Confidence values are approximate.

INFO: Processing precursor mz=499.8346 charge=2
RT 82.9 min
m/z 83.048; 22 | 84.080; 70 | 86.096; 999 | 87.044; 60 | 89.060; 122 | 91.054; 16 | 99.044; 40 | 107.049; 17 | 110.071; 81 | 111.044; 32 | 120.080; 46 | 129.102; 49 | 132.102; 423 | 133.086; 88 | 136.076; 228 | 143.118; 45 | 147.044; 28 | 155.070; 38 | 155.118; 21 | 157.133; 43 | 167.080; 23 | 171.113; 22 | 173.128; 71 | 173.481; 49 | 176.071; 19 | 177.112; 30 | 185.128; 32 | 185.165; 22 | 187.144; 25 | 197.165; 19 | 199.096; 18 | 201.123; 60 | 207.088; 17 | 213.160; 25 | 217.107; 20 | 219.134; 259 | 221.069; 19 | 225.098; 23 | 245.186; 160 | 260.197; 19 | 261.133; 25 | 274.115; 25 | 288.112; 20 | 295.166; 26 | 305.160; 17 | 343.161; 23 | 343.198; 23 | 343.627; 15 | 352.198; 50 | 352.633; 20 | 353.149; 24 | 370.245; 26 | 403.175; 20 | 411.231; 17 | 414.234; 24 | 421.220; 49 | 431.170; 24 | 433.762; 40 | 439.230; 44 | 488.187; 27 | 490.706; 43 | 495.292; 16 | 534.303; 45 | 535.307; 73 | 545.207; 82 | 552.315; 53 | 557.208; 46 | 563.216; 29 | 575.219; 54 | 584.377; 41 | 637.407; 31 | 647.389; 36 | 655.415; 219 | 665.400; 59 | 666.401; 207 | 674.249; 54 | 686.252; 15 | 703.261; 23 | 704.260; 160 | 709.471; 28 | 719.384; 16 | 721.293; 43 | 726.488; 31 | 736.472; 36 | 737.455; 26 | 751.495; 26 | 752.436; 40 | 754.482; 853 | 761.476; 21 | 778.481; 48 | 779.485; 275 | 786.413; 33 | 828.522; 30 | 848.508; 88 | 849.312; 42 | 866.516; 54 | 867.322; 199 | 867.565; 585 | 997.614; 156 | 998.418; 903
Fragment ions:
immonium K-NH3	84.080
immonium L/I	86.096
y1	132.102
y2	245.186
internal LQT	343.198
b3	370.245
internal QTLA	414.234
b5	584.377
b6-H2O	637.407
b6	655.415
a7	726.488
b7-H2O	736.472
b7-NH3	737.455
b7	754.482
b8	867.565
Shortlist:
- KLQTLAVLL | 98%
Mods: none
Theoretical neutral mass: 997.6536 Da
Error: +1.1 ppm
Source protein: Helicase SRCAP (SRCAP, Q6ZRS2)
Location: 2044-2052
Species: Homo sapiens
Residues the ladder does not order: K1-Q3, T4-L5
Likely co-fragmented peptide: TLHSIIISL (2+), giving y2 219.134, b3 352.198, b4 439.230, b5 552.315, b6 665.400, b7 778.481

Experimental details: The sample was obtained from Homo sapiens. These peptides were analyzed without prior protease digestion. Data were collected on Orbitrap Fusion.